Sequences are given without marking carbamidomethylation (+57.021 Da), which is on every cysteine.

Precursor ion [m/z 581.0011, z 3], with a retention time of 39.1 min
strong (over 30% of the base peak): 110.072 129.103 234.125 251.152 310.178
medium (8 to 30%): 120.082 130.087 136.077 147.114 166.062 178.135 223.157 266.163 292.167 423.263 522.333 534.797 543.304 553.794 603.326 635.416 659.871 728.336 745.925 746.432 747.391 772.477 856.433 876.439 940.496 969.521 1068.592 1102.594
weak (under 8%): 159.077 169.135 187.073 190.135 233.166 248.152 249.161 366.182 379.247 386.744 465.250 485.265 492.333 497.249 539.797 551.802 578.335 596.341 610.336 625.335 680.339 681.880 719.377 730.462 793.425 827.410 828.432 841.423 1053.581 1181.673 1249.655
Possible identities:
1) LHKLFSQDHLVIYK: confident
PTMs: none; Formula: C83H129N21O20; Theoretical neutral mass: 1739.9723 Da; Precursor mass error: +5.3 ppm; Matched intensity: 65%; Source protein: ADP-ribose pyrophosphatase, mitochondrial (NUDT9, Q9BW91); Organism: Homo sapiens; Measured neutral mass: 1739.981 Da
Labelled peaks: 251.15 (b(2)) | 129.10 (y(1)-H2O) | 110.07 (immonium H) | 310.18 (y(2)) | 147.11 (y(1)) | 223.16 (a(2)) | 130.09 (y(1)-NH3) | 136.08 (immonium Y) | 659.87 (b(11)^2) | 423.26 (y(3)) | 553.79 (b(9)^2) | 522.33 (y(4)) | 120.08 (immonium F) | 543.30 (y(13)^3) | 772.48 (y(6)) | 635.42 (y(5)) | 746.43 (y(12)^2 M+1) | 745.93 (y(12)^2) | 969.52 (b(8)) | 266.16 (int HK) | 1102.59 (y(9)) | 292.17 (y(2)-H2O) | 610.34 (b(10)^2) | 485.27 (b(8)^2) | 551.80 (y(9)^2) | 492.33 (b(4)) | 681.88 (y(11)^2) | 625.34 (y(10)^2) | 379.25 (b(3)) | 1249.66 (y(10)) | 465.25 (int DHLV) | 386.74 (y(6)^2) | 366.18 (int DHL)

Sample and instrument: The sample under study is from Homo sapiens. Cleaved with trypsin. Acquired with HCD fragmentation.